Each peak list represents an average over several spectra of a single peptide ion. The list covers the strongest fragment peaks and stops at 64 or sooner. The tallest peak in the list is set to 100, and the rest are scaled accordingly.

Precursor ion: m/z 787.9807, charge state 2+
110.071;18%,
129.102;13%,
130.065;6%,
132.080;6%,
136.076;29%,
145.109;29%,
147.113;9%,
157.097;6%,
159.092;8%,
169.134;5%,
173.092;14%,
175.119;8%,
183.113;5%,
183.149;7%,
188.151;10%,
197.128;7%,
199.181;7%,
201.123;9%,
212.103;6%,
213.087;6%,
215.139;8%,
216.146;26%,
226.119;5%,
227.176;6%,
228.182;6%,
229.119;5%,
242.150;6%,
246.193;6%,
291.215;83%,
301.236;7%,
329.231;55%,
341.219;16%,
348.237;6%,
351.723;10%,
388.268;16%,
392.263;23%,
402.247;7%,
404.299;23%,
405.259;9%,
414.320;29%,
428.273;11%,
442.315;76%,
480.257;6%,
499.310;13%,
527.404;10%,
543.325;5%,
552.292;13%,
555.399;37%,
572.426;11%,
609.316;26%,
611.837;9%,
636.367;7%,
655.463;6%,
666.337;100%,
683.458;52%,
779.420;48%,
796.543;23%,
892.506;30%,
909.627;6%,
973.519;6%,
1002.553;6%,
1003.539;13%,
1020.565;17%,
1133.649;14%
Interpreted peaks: y5 at 666.337; y1 at 291.215; b3 at 442.315; b2 at 329.231; b5 at 683.458; y6 at 779.420; b4 at 555.399; y7 at 892.506; whole tag at 145.109; a3 at 414.320; y4 at 609.316; b1 at 216.146; b6 at 796.543; y2 at 392.263; y8 at 1020.565; int. LIGG at 341.219; y9 at 1133.649; y8-NH3 at 1003.539; y3 at 552.292; a4 at 527.404; a1 at 188.151; int. LL-CO at 199.181; a2 at 301.236; a5 at 655.463; y8-H2O at 1002.553; b7 at 909.627; int. LL at 227.176; int. LQ at 242.150
Best candidate: [+144.1021]-ALLLQLIGGC[+57.0215]TK[+144.1021]
Confidence: firm, 99%
Theoretical neutral mass: 1573.9469 Da
Share of listed intensity explained: 70%
Cleavages seen: 11 of 11
Residues the ladder does not order: none

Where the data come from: Sampled organism(s): Plasmodium falciparum. Peptide fragmentation: HCD.